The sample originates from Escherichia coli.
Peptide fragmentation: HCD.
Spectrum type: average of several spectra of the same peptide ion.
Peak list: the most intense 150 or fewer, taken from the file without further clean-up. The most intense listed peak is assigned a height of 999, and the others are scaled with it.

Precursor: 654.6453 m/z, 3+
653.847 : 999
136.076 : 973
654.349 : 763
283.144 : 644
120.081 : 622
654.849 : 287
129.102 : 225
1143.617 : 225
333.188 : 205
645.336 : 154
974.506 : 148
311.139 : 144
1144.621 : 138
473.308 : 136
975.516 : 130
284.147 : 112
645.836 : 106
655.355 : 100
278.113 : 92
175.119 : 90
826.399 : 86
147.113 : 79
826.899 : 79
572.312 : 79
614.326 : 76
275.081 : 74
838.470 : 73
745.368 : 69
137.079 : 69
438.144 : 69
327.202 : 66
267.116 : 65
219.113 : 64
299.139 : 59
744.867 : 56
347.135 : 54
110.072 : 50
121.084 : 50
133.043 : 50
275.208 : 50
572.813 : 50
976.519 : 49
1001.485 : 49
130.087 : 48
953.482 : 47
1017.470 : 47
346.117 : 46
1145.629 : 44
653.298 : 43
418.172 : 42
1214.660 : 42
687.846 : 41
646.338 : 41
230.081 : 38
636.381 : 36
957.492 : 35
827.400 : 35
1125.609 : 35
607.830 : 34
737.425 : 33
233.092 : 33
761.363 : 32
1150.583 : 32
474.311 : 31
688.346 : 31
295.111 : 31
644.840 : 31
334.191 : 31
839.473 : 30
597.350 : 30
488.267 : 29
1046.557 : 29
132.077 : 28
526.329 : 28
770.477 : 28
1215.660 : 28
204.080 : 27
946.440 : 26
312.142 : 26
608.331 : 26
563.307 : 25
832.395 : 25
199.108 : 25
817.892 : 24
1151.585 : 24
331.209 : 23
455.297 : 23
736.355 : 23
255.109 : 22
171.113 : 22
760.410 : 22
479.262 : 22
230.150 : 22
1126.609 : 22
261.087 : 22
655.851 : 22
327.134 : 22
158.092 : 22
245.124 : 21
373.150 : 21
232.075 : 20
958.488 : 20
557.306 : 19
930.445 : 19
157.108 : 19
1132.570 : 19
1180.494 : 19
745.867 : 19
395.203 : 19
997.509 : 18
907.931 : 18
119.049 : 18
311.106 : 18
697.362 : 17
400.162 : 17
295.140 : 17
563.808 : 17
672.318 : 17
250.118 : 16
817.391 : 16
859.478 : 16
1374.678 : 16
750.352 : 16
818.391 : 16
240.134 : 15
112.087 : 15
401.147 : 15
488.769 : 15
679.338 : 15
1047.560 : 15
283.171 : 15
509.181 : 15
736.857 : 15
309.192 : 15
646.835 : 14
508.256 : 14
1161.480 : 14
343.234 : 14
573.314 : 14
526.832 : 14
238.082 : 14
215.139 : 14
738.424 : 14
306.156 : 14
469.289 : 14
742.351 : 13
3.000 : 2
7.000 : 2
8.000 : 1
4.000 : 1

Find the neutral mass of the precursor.
Taking the proton mass 1.00728 off the m/z and then multiplying by 3 gives 1960.914 Da.

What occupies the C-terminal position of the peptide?
Lysine (K).

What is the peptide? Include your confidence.
#1 FYYNC(cam)APAHTTYPTKK, 99%

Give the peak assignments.
imm(H) (110.072), imm(F) (120.081), imm(F) 13C (121.084), y1-H2O (129.102), y1-NH3 (130.087), imm(C(cam)) (133.043), imm(Y) (136.076), imm(Y) 13C (137.079), y1 (147.113), internal-PT-CO (171.113), internal-PT (199.108), internal-C(cam)A-CO (204.080), internal-TK (230.150), internal-C(cam)A (232.075), internal-APA (240.134), internal-YN-CO (250.118), internal-NC(cam) (275.081), y2 (275.208), internal-YN (278.113), a2 (283.144), a2 13C (284.147), internal-YY-CO (299.139), internal-PAH (306.156), internal-PTK-H2O (309.192), b2 (311.139), b2 13C (312.142), internal-YY (327.134), internal-PTK (327.202), internal-NC(cam)A (346.117), internal-C(cam)APA (400.162), internal-YNC(cam) (438.144), y4-H2O (455.297), y4 (473.308), y4 13C (474.311), y8-H2O^2 (479.262), y8^2 (488.267), y8^2 13C (488.769), internal-PAHTT (508.256), internal-YNC(cam)A (509.181), y10-H2O^2 (563.307), y10-H2O^2 13C (563.808), y10^2 (572.312), y10^2 13C (572.813), y10^2 13C2 (573.314), y11^2 (607.830), y11^2 13C (608.331), y12-NH3^2 (679.338), y12^2 (687.846), y12^2 13C (688.346), y13-NH3^2 (736.355), y13-NH3^2 13C (736.857), y6 (737.425), y6 13C (738.424), y13^2 (744.867), y13^2 13C (745.368), y13^2 13C2 (745.867), y14-H2O^2 (817.391), y14-NH3^2 (817.892), y14-NH3^2 13C (818.391), y14^2 (826.399), y14^2 13C (826.899), y14^2 13C2 (827.400), y7 (838.470), y7 13C (839.473), y15^2 (907.931), y9 (1046.557), y9 13C (1047.560), y10-H2O (1125.609), y10-H2O 13C (1126.609), y10 (1143.617), y10 13C (1144.621), y10 13C2 (1145.629), y11 (1214.660), y11 13C (1215.660), y12 (1374.678)

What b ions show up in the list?
b2.